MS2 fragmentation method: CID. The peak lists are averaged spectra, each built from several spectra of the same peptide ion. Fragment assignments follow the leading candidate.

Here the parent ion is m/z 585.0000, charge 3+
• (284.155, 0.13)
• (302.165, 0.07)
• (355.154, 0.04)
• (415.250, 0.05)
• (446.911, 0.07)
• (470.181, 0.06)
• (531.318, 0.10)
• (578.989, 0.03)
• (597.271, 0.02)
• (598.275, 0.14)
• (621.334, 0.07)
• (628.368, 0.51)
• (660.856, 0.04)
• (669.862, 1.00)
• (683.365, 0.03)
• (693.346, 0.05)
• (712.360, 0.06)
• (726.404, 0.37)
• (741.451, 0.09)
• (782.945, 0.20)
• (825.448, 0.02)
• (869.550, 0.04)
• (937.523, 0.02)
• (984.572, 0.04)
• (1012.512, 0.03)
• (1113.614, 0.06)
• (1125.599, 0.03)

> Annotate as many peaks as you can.
y5 531.318, y6 628.368, y7 741.451, y8 869.550, y9 984.572, y10 1113.614, y11++ 621.334, y12++ 669.862, y13++ 726.404, y14++ 782.945, b3 302.165, b4 415.250, b9 1012.512, b10 1125.599, y12-H2O++ 660.856, b3-H2O 284.155, precursor-H2O+++ 578.989, int PQE 355.154, int PQED 470.181, int PQEDK 598.275

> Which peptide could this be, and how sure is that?
STILPQEDKIPGIVSR
How sure: very high
Also possible: none found

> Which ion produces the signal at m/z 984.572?
For m/z 984.572, the assignment is y9: the last 9 residues (DKIPGIVSR), charge 1+.

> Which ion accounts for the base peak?
m/z 669.862 = y12++; the last 12 residues (PQEDKIPGIVSR), charge 2+.

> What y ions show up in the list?
y5, y6, y7, y8, y9, y10, y11, y12, y13 and y14.

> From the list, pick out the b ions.
b3, b4, b9 and b10.